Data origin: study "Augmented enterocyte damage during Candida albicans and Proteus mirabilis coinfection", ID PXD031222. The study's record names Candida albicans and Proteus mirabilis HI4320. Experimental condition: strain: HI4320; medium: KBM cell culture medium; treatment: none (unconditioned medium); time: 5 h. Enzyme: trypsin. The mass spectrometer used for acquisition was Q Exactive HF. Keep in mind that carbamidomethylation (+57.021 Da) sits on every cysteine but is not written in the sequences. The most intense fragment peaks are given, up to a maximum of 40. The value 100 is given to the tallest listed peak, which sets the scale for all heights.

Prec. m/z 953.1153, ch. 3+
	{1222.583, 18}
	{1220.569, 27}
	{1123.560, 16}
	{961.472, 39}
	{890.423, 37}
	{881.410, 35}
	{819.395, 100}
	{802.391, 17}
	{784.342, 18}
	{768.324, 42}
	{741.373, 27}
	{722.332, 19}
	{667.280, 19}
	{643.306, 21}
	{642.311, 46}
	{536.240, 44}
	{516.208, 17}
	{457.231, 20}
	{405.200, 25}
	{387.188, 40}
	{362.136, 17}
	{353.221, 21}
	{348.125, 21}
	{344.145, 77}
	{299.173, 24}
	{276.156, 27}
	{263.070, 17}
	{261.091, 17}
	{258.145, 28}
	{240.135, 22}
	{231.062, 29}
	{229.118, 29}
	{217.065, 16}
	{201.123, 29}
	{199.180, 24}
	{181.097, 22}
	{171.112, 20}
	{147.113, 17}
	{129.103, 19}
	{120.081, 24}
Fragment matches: {"129.10": "y(1)-H2O", "147.11": "y(1)", "171.11": "int AV", "201.12": "int DI-CO", "229.12": "int DI", "231.06": "b(2)", "258.15": "y(2)-H2O", "261.09": "int ME", "263.07": "int M(ox)D", "276.16": "y(2)", "299.17": "int LNA", "344.15": "b(3)", "348.13": "int AEM(ox)", "362.14": "int VM(ox)D", "387.19": "y(3)-H2O", "405.20": "y(3)", "457.23": "b(4)", "536.24": "y(4)", "642.31": "b(6)", "667.28": "y(5)", "741.37": "b(7)", "768.32": "y(6)", "881.41": "y(7)"}
ID: DDILNAVAEM(ox)SVM(ox)DVVELITMMEEK
How sure: 99%
Elemental formula: C119H201N27O45S4; Calculated mass: 2856.3153 Da; Error: +3.1 ppm; Bonds covered: 12 of 24; Taxon: Proteus mirabilis